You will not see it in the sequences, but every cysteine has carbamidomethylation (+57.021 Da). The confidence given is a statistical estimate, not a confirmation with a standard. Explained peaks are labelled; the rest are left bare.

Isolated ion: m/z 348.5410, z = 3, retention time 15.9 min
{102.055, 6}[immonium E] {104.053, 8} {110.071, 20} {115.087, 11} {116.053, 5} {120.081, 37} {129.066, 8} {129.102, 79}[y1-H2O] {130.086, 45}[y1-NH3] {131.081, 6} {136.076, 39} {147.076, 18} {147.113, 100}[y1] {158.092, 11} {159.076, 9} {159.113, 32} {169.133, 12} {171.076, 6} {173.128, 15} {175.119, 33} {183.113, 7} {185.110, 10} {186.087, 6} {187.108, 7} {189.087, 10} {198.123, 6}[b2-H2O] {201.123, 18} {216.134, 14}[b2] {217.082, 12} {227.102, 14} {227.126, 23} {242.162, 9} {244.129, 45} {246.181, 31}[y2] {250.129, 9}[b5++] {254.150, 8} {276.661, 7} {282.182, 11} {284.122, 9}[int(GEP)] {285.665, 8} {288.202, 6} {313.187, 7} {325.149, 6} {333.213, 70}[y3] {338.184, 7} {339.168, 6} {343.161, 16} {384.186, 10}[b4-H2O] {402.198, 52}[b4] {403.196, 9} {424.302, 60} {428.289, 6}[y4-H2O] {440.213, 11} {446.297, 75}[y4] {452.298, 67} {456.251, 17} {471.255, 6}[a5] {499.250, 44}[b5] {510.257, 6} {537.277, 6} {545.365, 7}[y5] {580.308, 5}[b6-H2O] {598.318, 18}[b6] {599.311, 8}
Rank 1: SKGEPVISVK
Certainty: firm
PTMs: none
Elemental formula: C46H82N12O15
Mass error: -1.0 ppm
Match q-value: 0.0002
Protein match: Scaffold attachment factor B2 (SAFB2, Q14151)
Protein positions: 577-586
Neutral mass: 1042.601 Da

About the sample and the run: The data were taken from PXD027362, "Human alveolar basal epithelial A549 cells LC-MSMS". The sample was prepared from Homo sapiens. Recorded for this sample: strain: A549; material: cell lysate. Proteins were cut into peptides with trypsin. Recorded with HCD fragmentation (instrument: Q Exactive HF).